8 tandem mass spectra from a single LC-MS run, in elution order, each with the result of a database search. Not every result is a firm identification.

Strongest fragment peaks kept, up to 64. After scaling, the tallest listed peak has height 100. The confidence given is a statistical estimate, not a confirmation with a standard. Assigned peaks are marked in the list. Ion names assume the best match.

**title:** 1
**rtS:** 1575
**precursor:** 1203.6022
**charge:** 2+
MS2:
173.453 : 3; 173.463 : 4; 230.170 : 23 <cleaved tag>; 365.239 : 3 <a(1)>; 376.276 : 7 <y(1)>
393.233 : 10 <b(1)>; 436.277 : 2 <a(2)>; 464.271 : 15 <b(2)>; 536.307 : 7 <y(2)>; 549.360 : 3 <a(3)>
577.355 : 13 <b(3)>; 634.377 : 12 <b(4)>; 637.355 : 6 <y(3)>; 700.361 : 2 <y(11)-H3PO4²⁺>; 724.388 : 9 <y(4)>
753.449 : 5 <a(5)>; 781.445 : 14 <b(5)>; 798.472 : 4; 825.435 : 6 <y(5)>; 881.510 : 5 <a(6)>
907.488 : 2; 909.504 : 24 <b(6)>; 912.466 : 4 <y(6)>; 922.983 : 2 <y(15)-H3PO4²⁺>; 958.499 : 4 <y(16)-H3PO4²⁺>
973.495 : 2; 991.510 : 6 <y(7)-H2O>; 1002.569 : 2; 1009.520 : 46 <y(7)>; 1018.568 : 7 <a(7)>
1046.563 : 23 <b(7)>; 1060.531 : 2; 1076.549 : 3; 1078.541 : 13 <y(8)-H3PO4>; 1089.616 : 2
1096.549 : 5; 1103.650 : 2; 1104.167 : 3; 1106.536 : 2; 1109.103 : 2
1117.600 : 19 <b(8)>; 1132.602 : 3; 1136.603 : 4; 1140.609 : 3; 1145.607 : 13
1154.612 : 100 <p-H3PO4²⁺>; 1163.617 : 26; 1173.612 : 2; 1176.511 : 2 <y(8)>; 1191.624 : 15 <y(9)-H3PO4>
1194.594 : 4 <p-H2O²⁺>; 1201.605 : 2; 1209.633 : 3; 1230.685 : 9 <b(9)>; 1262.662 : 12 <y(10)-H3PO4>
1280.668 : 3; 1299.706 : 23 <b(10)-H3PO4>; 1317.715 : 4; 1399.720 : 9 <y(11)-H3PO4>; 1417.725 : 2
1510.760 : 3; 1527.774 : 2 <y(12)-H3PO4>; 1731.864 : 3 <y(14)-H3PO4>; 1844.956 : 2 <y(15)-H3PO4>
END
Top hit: (tmt)-YALGFQHALS(ph)PSTSTC(cam)K(tmt) (confidence 99%)
PTMs: a TMT 6/10/11-plex tag on the N-terminus, phosphorylation on S10, carbamidomethylation on C16 and a TMT 6/10/11-plex tag on K17
Precursor mass error: +1.8 ppm

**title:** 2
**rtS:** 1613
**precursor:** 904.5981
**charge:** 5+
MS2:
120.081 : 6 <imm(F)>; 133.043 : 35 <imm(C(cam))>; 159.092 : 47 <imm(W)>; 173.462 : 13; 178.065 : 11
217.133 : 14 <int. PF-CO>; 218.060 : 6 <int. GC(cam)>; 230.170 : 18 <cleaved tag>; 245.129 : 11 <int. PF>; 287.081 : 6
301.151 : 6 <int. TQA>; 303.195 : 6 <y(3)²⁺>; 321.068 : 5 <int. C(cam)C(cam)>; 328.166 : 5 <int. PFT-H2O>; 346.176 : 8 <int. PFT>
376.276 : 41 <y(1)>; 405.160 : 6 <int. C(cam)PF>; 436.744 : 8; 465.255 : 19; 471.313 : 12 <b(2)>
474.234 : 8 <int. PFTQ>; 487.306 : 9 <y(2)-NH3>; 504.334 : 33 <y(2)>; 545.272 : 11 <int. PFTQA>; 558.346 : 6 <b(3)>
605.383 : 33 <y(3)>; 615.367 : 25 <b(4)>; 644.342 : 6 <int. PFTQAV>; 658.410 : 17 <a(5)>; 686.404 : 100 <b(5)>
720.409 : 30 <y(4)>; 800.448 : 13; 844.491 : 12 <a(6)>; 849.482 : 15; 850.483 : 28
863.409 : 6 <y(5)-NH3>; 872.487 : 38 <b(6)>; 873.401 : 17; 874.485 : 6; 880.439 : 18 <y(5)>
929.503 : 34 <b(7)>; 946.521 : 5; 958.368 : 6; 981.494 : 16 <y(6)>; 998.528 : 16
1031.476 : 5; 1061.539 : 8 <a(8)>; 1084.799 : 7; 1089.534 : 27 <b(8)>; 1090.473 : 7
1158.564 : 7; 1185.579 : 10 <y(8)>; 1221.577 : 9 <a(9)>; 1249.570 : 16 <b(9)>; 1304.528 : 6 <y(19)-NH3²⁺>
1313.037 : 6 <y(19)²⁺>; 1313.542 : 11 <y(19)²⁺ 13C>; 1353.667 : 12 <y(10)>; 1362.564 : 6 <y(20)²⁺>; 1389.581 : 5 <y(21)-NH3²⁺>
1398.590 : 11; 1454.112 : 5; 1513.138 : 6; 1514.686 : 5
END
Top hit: (tmt)-LQSGAWGC(cam)C(cam)PFTQAVC(cam)C(cam)EDHIHC(cam)C(cam)PAGFTC(cam)DTQK(tmt) at M+2 (confidence 95%)
PTMs: a TMT 6/10/11-plex tag on the N-terminus, carbamidomethylation on C8, carbamidomethylation on C9, carbamidomethylation on C16, carbamidomethylation on C17, carbamidomethylation on C23, carbamidomethylation on C24, carbamidomethylation on C30 and a TMT 6/10/11-plex tag on K34

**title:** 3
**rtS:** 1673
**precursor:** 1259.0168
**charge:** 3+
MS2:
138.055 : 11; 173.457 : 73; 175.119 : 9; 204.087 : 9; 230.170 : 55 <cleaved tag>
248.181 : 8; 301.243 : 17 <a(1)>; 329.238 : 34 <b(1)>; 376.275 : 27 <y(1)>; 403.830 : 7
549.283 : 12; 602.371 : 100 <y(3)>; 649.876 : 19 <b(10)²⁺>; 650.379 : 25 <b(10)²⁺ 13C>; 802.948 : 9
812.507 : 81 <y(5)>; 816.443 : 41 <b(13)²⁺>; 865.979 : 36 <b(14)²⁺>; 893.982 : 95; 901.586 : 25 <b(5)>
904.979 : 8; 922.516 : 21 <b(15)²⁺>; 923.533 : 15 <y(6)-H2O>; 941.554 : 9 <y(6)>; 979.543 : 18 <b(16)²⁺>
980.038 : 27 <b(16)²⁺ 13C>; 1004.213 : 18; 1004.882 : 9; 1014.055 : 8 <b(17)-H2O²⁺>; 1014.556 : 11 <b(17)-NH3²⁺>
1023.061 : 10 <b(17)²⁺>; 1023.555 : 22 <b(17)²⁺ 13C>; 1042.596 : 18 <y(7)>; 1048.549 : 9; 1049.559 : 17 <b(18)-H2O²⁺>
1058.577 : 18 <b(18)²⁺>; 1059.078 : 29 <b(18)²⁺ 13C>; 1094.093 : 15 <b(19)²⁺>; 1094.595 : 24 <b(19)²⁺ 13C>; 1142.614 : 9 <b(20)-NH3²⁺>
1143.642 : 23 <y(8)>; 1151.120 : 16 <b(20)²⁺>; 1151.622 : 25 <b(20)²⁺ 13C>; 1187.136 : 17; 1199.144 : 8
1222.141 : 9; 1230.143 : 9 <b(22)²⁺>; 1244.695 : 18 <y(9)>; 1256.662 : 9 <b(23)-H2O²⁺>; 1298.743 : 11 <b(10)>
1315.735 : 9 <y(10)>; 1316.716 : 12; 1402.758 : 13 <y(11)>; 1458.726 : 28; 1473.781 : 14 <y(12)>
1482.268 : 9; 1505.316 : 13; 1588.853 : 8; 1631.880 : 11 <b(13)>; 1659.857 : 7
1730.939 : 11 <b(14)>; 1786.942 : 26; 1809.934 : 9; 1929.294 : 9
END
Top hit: (tmt)-VGGTK(tmt)PAGGDFGEVLNSAANASATTTEPLPEK(tmt) at M+1 (confidence 95%) or (tmt)-VGGTK(tmt)PAGGDFGEVLNSAAN(deam)ASATTTEPLPEK(tmt) (confidence 5%)
Deamidation and a 13C precursor both add about 1 Da.
PTMs: a TMT 6/10/11-plex tag on the N-terminus, a TMT 6/10/11-plex tag on K5 and a TMT 6/10/11-plex tag on K32

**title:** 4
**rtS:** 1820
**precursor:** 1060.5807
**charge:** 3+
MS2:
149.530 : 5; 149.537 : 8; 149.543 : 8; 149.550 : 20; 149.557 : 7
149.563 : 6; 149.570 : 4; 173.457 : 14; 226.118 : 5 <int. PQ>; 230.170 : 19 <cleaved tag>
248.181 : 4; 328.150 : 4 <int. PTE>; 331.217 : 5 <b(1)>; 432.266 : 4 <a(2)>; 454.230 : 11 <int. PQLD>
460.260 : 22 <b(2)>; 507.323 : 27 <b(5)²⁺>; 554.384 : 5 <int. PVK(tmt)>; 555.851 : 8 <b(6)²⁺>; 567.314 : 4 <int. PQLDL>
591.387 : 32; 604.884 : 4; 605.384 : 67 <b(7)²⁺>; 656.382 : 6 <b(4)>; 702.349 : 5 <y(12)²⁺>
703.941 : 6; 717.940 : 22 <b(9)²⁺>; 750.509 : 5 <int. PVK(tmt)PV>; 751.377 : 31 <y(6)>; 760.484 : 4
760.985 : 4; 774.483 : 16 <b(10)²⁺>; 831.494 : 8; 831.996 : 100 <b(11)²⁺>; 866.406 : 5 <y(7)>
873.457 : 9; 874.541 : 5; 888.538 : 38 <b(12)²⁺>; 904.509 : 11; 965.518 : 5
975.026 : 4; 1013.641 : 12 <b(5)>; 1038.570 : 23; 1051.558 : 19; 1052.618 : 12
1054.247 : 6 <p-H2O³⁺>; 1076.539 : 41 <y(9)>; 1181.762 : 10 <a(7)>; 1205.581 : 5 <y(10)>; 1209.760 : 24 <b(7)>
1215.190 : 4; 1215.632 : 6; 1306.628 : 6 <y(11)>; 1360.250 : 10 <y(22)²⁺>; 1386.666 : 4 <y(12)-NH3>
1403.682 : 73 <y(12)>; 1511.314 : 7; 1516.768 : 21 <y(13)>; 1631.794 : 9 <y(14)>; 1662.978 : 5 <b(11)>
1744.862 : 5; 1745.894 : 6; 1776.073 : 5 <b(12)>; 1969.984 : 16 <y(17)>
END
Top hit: (tmt)-TEPVK(tmt)PVPQLDLPTEPLDC(cam)LTTTR at M+1 (confidence 90%)
PTMs: a TMT 6/10/11-plex tag on the N-terminus, a TMT 6/10/11-plex tag on K5 and carbamidomethylation on C19

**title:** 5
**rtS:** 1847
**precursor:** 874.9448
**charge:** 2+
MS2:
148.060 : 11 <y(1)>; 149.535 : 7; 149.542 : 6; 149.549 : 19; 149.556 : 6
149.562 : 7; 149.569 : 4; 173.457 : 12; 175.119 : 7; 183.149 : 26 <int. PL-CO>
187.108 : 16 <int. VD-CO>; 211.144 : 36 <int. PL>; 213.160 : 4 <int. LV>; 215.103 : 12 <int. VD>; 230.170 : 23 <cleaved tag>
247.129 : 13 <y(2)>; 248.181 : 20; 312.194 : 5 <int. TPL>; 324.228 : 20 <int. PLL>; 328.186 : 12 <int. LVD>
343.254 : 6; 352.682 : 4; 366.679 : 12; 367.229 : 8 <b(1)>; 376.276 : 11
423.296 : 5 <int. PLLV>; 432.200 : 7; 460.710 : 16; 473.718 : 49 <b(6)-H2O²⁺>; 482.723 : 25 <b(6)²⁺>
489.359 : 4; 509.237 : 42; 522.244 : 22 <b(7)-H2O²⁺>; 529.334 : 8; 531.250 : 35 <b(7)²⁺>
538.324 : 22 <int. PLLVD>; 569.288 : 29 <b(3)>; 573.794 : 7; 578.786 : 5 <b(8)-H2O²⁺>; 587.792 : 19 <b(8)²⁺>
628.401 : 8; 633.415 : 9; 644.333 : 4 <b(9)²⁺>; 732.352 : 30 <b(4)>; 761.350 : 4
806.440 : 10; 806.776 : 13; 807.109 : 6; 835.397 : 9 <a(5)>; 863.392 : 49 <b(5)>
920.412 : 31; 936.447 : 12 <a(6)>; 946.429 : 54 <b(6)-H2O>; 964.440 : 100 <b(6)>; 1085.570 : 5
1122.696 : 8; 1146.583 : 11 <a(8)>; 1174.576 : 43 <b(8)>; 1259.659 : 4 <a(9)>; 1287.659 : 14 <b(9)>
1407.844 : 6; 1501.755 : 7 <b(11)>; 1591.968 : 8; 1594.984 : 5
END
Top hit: (tmt)-HSDYMTPLLVDVE at M+1 (confidence 99%)
PTMs: a TMT 6/10/11-plex tag on the N-terminus

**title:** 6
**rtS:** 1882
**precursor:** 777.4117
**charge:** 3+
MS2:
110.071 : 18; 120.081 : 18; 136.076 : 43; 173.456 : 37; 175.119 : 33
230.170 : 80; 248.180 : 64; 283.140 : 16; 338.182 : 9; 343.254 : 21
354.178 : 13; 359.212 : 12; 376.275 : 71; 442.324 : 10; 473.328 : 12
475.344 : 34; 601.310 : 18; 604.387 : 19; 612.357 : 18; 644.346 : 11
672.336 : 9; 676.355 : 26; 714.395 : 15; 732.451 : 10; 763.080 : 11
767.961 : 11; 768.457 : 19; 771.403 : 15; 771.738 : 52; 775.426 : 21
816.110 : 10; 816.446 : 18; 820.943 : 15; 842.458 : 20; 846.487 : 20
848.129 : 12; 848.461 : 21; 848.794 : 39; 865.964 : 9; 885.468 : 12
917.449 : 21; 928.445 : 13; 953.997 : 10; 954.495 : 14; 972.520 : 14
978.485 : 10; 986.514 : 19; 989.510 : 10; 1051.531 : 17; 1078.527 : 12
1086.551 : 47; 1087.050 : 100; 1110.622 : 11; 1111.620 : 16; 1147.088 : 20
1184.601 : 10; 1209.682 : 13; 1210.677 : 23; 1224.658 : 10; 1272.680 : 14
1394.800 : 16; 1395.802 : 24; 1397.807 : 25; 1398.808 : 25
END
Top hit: no reliable match

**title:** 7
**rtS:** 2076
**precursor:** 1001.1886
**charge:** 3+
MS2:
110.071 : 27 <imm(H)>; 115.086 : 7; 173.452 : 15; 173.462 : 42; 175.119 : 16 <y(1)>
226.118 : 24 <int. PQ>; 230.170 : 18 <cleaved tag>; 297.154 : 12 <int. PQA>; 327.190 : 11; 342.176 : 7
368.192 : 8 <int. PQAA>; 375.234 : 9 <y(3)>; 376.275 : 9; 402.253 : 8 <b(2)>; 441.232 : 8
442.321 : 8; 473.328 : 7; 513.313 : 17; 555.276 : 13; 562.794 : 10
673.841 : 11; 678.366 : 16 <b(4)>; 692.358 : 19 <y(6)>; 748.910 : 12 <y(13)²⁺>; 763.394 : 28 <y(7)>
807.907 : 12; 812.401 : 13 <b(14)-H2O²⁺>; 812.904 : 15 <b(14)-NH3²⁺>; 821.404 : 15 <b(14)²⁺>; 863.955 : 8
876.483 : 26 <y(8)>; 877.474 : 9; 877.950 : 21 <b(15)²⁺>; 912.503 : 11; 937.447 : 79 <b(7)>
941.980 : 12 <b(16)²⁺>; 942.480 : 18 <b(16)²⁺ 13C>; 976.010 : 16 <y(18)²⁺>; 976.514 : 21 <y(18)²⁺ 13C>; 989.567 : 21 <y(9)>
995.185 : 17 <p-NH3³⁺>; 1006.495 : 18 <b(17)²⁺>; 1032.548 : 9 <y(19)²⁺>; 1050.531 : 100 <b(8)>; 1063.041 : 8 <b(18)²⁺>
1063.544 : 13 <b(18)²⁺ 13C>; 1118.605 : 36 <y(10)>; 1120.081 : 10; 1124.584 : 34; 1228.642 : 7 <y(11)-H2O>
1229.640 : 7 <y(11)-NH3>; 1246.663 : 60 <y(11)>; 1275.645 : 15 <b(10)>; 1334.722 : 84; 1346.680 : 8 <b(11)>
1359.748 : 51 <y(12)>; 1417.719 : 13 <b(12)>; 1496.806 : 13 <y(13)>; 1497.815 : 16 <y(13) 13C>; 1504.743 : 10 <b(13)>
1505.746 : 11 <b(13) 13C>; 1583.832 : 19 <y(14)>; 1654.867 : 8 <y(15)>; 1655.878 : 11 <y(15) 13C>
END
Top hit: (tmt)-TAFESGDLPQAASHLQELLASTESIR at M+1 (confidence 99%)
PTMs: a TMT 6/10/11-plex tag on the N-terminus

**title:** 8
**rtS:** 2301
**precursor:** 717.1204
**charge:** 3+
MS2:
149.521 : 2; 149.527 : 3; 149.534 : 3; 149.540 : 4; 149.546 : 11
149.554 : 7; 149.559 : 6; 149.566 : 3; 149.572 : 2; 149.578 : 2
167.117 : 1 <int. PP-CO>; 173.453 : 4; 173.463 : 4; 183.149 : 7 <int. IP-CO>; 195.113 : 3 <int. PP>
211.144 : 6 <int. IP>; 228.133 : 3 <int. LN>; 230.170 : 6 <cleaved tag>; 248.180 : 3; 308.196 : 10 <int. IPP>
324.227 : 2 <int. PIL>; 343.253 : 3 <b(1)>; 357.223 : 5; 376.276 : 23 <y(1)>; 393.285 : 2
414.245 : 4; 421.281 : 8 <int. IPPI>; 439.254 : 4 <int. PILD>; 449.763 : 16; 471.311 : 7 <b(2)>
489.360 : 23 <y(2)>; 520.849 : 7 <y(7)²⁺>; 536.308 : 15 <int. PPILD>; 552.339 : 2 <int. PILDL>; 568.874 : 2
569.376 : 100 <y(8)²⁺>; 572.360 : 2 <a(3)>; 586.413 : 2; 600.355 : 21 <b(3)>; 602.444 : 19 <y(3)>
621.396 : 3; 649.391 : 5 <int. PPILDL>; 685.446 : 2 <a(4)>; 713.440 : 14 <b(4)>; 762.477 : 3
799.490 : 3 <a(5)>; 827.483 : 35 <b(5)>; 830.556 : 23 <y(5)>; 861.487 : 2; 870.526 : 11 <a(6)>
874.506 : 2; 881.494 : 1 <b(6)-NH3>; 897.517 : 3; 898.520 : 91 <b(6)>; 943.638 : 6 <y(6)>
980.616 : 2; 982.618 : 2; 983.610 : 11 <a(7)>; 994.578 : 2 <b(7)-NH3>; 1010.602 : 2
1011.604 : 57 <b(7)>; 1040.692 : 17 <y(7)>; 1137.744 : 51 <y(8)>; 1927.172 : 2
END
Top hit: (tmt)-LQELNAIPPILDLLK(tmt) at M+1 (confidence 99%)
PTMs: a TMT 6/10/11-plex tag on the N-terminus and a TMT 6/10/11-plex tag on K15

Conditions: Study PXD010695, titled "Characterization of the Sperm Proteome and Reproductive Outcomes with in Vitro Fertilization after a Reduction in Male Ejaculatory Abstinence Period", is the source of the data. The sample was sourced from Homo sapiens. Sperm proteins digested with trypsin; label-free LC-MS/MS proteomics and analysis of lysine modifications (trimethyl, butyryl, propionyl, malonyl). Sample conditions: material: sperm from semen; clinical group: normal. Protease for the digest: trypsin. MS instrument: Orbitrap Fusion | fragmentation: HCD.